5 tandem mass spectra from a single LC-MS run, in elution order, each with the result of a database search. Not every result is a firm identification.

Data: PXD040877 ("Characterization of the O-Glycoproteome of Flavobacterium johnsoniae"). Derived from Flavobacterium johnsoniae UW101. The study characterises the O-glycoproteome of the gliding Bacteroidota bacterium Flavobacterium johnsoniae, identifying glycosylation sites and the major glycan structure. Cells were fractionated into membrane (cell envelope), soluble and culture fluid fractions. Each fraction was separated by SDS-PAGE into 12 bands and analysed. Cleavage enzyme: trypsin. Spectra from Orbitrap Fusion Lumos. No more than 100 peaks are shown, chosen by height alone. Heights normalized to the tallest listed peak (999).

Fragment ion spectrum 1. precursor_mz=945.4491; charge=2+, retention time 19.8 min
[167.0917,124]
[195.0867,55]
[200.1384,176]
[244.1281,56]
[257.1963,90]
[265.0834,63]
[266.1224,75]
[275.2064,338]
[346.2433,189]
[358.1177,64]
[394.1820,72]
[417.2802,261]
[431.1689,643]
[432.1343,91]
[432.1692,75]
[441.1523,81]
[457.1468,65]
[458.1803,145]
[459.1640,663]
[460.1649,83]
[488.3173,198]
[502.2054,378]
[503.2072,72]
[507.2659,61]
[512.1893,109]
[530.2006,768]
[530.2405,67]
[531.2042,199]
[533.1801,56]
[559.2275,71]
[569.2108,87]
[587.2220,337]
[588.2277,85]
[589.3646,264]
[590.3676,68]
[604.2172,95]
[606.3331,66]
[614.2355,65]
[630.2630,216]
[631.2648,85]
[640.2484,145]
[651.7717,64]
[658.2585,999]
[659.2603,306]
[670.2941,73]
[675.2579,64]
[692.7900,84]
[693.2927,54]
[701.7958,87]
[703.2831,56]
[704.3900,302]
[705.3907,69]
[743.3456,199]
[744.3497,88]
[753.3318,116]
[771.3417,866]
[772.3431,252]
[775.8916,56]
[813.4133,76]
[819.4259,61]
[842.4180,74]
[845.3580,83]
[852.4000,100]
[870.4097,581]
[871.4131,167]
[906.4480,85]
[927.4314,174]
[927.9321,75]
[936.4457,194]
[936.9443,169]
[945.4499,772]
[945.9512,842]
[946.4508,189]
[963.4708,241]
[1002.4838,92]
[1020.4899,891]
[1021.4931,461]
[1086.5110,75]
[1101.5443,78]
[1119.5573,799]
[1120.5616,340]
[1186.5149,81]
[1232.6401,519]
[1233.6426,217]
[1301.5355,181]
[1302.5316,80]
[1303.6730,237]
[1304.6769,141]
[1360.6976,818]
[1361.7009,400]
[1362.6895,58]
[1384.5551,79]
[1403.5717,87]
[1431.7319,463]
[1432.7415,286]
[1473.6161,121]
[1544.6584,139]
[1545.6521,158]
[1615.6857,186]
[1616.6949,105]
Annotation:
275.2064 → y2
346.2433 → y3
417.2802 → y4
488.3173 → y5
589.3646 → y6
704.3900 → y7
906.4480 → y9
963.4708 → y10
1020.4899 → y11
1119.5573 → y12
1232.6401 → y13
1303.6730 → y14
1360.6976 → y15
1431.7319 → y16
813.4133 → y18^2+
265.0834 → b2
459.1640 → b4
530.2006 → b5
587.2220 → b6
658.2585 → b7
771.3417 → b8
870.4097 → b9
927.4314 → b10
1186.5149 → b13
1301.5355 → b14
701.7958 → b15^2+
1473.6161 → b16
1544.6584 → b17
1615.6857 → b18
257.1963 → y2-18
1002.4838 → y11-18
1101.5443 → y12-18
775.8916 → y17-18^2+
441.1523 → b4-18
512.1893 → b5-18
569.2108 → b6-18
640.2484 → b7-18
753.3318 → b8-18
852.4000 → b9-18
692.7900 → b15-18^2+
431.1689 → a4
502.2054 → a5
559.2275 → a6
630.2630 → a7
743.3456 → a8
842.4180 → a9
936.4457 → precursor-18^2+
945.4499 → precursor^2+
167.0917 → int GH-28
195.0867 → int GH
200.1384 → int AK
244.1281 → int TAA
266.1224 → int GHA
358.1177 → int M[+31.9898]GH
432.1692 → a4 13C
460.1649 → b4 13C
503.2072 → a5 13C
531.2042 → b5 13C
588.2277 → b6 13C
590.3676 → y6 13C
631.2648 → a7 13C
659.2603 → b7 13C
693.2927 → b15-18^2+ 13C
705.3907 → y7 13C
744.3497 → a8 13C
772.3431 → b8 13C
871.4131 → b9 13C
936.9443 → precursor-18^2+ 13C
945.9512 → precursor^2+ 13C
946.4508 → precursor^2+ 13C2
1021.4931 → y11 13C
1120.5616 → y12 13C
1233.6426 → y13 13C
1302.5316 → b14 13C
1304.6769 → y14 13C
1361.7009 → y15 13C
1432.7415 → y16 13C
1545.6521 → b17 13C
1616.6949 → b18 13C
Top candidate: TM[+31.9898]GHAGAIVGGSDDTAAAKK, probability 0.90
Molecular formula: C76H128N24O30S
Precursor mass error: -5.9 ppm
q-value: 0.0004
Source protein: Succinate--CoA ligase [ADP-forming] subunit alpha (sucD, A5FFV4)

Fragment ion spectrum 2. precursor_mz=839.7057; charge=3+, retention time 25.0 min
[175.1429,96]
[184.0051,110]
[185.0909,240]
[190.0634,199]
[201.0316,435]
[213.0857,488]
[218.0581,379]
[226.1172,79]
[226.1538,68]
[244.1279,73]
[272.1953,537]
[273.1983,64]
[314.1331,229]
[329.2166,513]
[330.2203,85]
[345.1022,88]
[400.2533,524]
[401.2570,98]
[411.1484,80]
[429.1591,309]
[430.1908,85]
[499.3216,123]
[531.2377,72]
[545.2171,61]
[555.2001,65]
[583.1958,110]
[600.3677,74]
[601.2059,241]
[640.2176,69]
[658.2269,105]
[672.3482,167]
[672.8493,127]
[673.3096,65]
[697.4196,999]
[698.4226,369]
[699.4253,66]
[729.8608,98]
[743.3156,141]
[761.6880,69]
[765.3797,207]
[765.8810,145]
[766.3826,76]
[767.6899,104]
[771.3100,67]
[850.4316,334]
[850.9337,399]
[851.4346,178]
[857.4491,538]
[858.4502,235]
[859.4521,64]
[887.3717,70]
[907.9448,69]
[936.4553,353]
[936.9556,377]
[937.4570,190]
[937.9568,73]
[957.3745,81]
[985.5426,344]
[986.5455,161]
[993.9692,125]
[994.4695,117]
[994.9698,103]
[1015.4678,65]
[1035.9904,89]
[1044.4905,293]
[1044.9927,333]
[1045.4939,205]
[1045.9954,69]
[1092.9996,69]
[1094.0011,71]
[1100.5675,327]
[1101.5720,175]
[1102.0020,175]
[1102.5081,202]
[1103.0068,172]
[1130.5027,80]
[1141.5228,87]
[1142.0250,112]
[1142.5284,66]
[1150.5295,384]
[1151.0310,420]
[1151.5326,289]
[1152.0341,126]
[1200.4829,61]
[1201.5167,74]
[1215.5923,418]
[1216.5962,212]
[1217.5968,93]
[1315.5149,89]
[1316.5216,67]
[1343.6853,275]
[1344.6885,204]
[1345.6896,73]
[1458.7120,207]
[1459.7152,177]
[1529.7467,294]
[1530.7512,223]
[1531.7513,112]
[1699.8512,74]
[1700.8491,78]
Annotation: nothing assigned
Top candidate: no peptide assigned

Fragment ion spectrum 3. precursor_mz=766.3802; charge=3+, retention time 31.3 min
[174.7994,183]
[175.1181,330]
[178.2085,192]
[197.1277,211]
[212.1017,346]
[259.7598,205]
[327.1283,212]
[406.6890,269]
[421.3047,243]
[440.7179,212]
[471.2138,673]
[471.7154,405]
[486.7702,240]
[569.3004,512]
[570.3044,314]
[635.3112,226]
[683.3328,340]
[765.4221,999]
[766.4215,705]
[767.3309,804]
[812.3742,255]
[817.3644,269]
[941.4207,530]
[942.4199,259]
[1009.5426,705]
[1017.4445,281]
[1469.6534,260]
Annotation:
569.3004 → y5
1009.5426 → y9
683.3328 → b6
812.3742 → b7
406.6890 → b7^2+
941.4207 → b8
471.2138 → b8^2+
197.1277 → int PV
471.7154 → b8^2+ 13C
570.3044 → y5 13C
942.4199 → b8 13C
Top candidate: AAH[+15.9949]HHIEEVFTPFPVHGLDK, probability 0.15 / AAHH[+15.9949]HIEEVFTPFPVHGLDK, probability 0.15 / AAHHH[+15.9949]IEEVFTPFPVHGLDK, probability 0.15 / something unlisted, probability 0.55
Same sequence; the site is what is uncertain.

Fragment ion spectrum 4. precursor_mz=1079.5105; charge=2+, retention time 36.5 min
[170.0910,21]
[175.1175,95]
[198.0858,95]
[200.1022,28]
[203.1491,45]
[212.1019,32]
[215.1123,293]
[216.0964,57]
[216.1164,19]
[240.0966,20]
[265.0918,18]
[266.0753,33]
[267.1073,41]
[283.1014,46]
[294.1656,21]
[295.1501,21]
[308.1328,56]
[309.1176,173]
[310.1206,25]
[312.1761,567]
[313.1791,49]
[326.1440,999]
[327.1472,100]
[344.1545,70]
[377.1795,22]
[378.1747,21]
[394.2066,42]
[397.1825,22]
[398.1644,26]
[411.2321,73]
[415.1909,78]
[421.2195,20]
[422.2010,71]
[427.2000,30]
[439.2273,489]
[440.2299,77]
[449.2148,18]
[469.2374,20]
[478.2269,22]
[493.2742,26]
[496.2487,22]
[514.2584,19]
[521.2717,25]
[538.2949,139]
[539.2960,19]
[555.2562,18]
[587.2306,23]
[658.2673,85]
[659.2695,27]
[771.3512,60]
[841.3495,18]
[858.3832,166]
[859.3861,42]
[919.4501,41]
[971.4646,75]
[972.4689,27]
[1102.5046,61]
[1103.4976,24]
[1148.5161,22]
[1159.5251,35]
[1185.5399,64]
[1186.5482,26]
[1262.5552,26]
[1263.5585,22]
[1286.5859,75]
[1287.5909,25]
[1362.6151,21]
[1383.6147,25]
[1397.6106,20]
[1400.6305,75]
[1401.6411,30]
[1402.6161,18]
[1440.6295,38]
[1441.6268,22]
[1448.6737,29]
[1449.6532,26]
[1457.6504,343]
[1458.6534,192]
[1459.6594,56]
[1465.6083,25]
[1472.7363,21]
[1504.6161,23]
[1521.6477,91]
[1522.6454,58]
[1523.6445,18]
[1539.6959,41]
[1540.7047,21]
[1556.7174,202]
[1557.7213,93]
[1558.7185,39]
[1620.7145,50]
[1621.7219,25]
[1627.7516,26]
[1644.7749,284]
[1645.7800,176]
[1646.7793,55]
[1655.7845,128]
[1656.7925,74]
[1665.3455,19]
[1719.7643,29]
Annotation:
175.1175 → y1
312.1761 → y2
427.2000 → y3
587.2306 → y4
658.2673 → y5
771.3512 → y6
858.3832 → y7
971.4646 → y8
1102.5046 → y9
1521.6477 → y13
1620.7145 → y14
198.0858 → b2
326.1440 → b3
439.2273 → b4
538.2949 → b5
294.1656 → y2-18
295.1501 → y2-17
841.3495 → y7-17
1185.5399 → y10-64
1286.5859 → y11-64
1400.6305 → y12-64
1457.6504 → y13-64
1504.6161 → y13-17
1556.7174 → y14-64
1655.7845 → y15-64
308.1328 → b3-18
309.1176 → b3-17
421.2195 → b4-18
422.2010 → b4-17
521.2717 → b5-17
170.0910 → a2
411.2321 → a4
216.0964 → int NT
310.1206 → b3-17 13C
313.1791 → y2 13C
327.1472 → b3 13C
440.2299 → b4 13C
539.2960 → b5 13C
659.2695 → y5 13C
859.3861 → y7 13C
972.4689 → y8 13C
1186.5482 → y10-64 13C
1287.5909 → y11-64 13C
1401.6411 → y12-64 13C
1458.6534 → y13-64 13C
1459.6594 → y13-64 13C2
1522.6454 → y13 13C
1523.6445 → y13 13C2
1557.7213 → y14-64 13C
1558.7185 → y14-64 13C2
1621.7219 → y14 13C
1656.7925 → y15-64 13C
Top candidate: [+26.0157]-NGQIVVGNTM[+15.9949]MLSLAC[+57.0215]DHR, probability 0.85 / something unlisted, probability 0.15
Precursor mass error: -3.0 ppm
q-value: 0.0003
Source protein: Dihydrolipoamide acetyltransferase component of pyruvate dehydrogenase complex (Fjoh_1552, A5FJN7)

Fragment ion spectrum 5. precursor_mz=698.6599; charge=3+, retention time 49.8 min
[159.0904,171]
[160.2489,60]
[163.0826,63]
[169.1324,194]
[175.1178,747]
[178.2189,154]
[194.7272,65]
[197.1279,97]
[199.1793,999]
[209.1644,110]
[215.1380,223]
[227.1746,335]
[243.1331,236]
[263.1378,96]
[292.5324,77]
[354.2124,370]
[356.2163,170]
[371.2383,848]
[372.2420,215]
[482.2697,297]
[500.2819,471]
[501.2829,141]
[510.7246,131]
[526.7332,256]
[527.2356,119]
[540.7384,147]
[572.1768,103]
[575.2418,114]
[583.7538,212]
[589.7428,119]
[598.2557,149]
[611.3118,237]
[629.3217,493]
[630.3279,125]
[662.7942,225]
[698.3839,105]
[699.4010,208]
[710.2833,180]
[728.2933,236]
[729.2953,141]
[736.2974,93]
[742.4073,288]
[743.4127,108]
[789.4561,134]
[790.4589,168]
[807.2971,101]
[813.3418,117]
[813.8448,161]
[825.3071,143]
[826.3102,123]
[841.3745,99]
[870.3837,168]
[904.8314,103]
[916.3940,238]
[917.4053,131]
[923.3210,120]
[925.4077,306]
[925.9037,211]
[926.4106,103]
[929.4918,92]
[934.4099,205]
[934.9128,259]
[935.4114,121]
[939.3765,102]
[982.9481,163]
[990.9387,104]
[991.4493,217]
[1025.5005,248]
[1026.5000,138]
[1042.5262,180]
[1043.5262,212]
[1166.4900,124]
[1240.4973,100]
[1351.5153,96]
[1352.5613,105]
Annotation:
175.1178 → y1
371.2383 → y3
500.2819 → y4
629.3217 → y5
742.4073 → y6
1042.5262 → y8
598.2557 → y9^2+
813.3418 → y13^2+
934.4099 → y15^2+
990.9387 → y16^2+
227.1746 → b2
356.2163 → b3
1166.4900 → b10
354.2124 → y3-17
482.2697 → y4-18
611.3118 → y5-18
1025.5005 → y8-17
589.7428 → y9-17^2+
925.4077 → y15-18^2+
209.1644 → b2-18
199.1793 → a2
169.1324 → int PV-28
197.1279 → int PV
215.1380 → int IE-28
243.1331 → int IE
159.0904 → W immonium
372.2420 → y3 13C
501.2829 → y4 13C
630.3279 → y5 13C
743.4127 → y6 13C
813.8448 → y13^2+ 13C
925.9037 → y15-18^2+ 13C
926.4106 → y15-18^2+ 13C2
934.9128 → y15^2+ 13C
935.4114 → y15^2+ 13C2
991.4493 → y16^2+ 13C
1026.5000 → y8-17 13C
1043.5262 → y8 13C
Top candidate: IIELMEAVDNWIEEPVR and a calcium ion in place of two protons (+37.947 Da), position not fixed by the fragments, probability 0.90
Source protein: Elongation factor Tu (tuf, A5FIJ9)